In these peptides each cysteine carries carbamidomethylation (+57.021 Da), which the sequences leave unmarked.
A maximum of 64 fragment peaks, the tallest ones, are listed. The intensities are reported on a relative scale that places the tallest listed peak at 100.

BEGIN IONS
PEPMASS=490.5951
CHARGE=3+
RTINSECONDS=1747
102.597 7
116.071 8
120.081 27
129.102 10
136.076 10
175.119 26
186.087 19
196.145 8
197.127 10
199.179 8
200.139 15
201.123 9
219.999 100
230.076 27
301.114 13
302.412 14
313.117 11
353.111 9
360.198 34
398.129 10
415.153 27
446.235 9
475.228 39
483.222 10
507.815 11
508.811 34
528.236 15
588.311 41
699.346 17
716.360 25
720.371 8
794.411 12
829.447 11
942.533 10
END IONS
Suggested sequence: DNANILLQIDNAR (99%)
Theoretical neutral mass: 1468.7634 Da
Matched intensity: 49%
Backbone bonds with an ion: 10 of 12
Neutral mass: 1468.763 Da
Assignments: y1 +R 175.119, y3 +NA 360.198, y4 +D 475.228, y5 +I 588.311, y6 +Q 716.360, y7 +L 829.447, y8 +L 942.533, b2 +DN 230.076, b3 +A 301.114, b4 +N 415.153, b5 +I 528.236, y6-NH3 699.346, b4-NH3 398.129, int NA 186.087

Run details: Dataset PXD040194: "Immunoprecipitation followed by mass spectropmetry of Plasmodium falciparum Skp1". The analysed material came from Plasmodium falciparum 3D7. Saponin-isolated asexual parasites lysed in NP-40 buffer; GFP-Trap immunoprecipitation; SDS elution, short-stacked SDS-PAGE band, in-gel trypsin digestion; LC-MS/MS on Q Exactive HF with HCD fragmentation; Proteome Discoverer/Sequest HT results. Protease for the digest: trypsin. Acquisition details: instrument Q Exactive HF, fragmentation HCD.